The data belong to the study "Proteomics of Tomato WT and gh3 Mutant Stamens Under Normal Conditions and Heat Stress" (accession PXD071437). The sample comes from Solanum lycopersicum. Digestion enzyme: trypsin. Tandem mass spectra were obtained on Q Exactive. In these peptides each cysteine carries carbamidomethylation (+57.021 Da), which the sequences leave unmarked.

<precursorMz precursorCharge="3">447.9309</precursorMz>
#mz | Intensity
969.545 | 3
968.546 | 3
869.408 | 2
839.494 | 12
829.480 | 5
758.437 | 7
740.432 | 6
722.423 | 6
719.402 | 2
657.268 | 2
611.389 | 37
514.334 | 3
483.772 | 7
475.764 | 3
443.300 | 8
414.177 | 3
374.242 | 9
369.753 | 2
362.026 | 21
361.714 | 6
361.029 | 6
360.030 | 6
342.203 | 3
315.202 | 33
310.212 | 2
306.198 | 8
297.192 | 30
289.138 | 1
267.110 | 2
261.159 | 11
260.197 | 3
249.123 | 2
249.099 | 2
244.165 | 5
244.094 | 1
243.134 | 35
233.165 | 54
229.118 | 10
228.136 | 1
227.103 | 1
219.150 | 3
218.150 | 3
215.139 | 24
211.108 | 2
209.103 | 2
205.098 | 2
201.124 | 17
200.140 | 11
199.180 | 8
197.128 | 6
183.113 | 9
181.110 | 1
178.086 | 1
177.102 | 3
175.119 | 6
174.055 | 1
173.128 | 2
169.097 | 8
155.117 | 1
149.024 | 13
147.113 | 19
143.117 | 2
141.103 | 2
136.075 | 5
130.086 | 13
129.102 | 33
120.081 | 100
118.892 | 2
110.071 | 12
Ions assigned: 120.081 = imm F, 129.102 = y1-18, 130.086 = y1-17, 141.103 = int PA-28, 147.113 = y1, 169.097 = int PA, 200.140 = y2-18, 201.124 = y2-17, 211.108 = int EV-18, 215.139 = int IE-28, 218.150 = y2, 227.103 = int EP, 229.118 = int EV, 233.165 = a2, 243.134 = int IE, 261.159 = b2, 297.192 = y3-18, 306.198 = y6^2+, 315.202 = y3, 342.203 = int IEV, 361.714 = y7-18^2+, 374.242 = b3, 443.300 = y4, 475.764 = y9-18^2+, 514.334 = y5, 611.389 = y6, 722.423 = y7-18, 740.432 = y7, 839.494 = y8, 968.546 = y9, 969.545 = y9 M+1
Peptide: FIIEVEPAKPAK (0.99)
Modifications: none; Precursor error: +0.4 ppm; Explained intensity: 76%; Backbone bonds with an ion: 10 of 11; Protein match: Long-chain-fatty-acid--CoA ligase (A0A3Q7IF77); Position in protein: 402-413; Order not shown by the fragments: F1-I2